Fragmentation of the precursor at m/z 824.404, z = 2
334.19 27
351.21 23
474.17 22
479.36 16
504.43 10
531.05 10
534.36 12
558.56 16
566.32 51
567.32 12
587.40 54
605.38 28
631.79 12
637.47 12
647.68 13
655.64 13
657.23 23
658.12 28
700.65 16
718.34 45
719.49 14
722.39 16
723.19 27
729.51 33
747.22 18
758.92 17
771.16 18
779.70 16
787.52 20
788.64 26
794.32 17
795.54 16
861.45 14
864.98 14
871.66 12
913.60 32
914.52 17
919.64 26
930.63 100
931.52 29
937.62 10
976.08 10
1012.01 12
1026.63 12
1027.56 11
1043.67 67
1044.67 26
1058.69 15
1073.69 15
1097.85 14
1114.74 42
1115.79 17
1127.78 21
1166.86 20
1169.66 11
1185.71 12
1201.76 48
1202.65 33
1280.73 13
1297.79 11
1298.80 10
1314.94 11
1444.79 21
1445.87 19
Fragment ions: 351.21 (y3 +FGK) | 479.36 (y4 +Q) | 566.32 (y5 +S) | 729.51 (y6 +Y) | 930.63 (y8 +NS) | 1043.67 (y9 +L) | 1114.74 (y10 +A) | 1201.76 (y11 +S) | 1314.94 (y12 +L) | 658.12 (y12²⁺) | 334.19 (b3 +DAF) | 534.36 (b5 +LS) | 605.38 (b6 +A) | 718.34 (b7 +L) | 919.64 (b9 +NS) | 1169.66 (b11 +YS) | 1297.79 (b12 +Q) | 1444.79 (b13 +F) | 1026.63 (y9-NH3) | 587.40 (b6-H2O) | 1280.73 (b12-NH3) | 567.32 (y5 isotope) | 719.49 (b7 isotope) | 931.52 (y8 isotope) | 1044.67 (y9 isotope) | 1115.79 (y10 isotope) | 1202.65 (y11 isotope) | 1298.80 (b12 isotope) | 1445.87 (b13 isotope)
Top candidate: DAFLSALNSYSQFGK, probability 0.99
Elemental formula: C75H110N18O24 | Theoretical neutral mass: 1646.7940 Da | Order taken from the database: D1-F3, N8-S9, G14-K15

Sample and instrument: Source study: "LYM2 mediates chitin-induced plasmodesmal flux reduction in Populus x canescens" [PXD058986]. The origin of the sample is Populus tremula x Populus alba. Conditions of this sample: strain: INRA 717-1B4; material: leaf; extract: chitin bead affinity pull-down, SDS-PAGE gel slice in-gel tryptic digest. Peptides were produced with trypsin as the protease. Data acquired on LTQ Orbitrap Velos. Low-resolution MS/MS; allow 0.5 m/z on fragment masses.